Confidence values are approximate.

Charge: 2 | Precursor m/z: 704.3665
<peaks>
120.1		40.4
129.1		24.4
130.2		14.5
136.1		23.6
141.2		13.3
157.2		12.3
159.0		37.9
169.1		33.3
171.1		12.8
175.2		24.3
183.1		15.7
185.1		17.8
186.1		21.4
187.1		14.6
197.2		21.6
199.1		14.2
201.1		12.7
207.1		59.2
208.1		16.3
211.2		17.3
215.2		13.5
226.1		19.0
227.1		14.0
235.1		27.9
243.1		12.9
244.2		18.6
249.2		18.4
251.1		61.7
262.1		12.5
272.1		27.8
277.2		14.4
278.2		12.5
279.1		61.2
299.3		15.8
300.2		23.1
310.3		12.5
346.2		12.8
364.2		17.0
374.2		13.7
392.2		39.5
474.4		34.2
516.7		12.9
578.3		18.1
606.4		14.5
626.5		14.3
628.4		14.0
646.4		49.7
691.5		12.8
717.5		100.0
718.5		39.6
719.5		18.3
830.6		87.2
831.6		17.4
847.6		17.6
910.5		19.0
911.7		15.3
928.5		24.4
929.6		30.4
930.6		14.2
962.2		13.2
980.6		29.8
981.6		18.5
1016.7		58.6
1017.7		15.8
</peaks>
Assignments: 175.2 y1; 474.4 y4; 646.4 y6; 717.5 y7; 830.6 y8; 1016.7 y9; 279.1 b2; 392.2 b3; 578.3 b4; 691.5 b5; 157.2 y1-H2O; 244.2 y2-H2O; 628.4 y6-H2O; 374.2 b3-H2O; 251.1 a2; 364.2 a3; 136.1 imm Y; 159.0 imm W; 718.5 y7 isotope; 831.6 y8 isotope; 1017.7 y9 isotope
Candidate: DYLWIAGDLVSR
Confidence: 0.99
Runners-up: none
Monoisotopic mass: 1406.7194 Da; Mass error: -0.7 ppm; Bond coverage: 7 of 11; From protein: Bis(5'-nucleosyl)-tetraphosphatase, symmetrical (apaH, P57242); Precursor neutral mass: 1406.718 Da

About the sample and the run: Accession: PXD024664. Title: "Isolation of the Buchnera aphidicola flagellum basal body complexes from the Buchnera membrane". Organism(s): Buchnera aphidicola str. APS (Acyrthosiphon pisum). Recorded for this sample: strain: APS (symbiont of Acyrthosiphon pisum); material: Buchnera cells isolated from pea aphids; host: Acyrthosiphon pisum line LSR1, 4th instar. Proteins were proteolysed with trypsin. What were the spectra measured on? Orbitrap Fusion. Expect fragment mass errors of up to 0.5 m/z.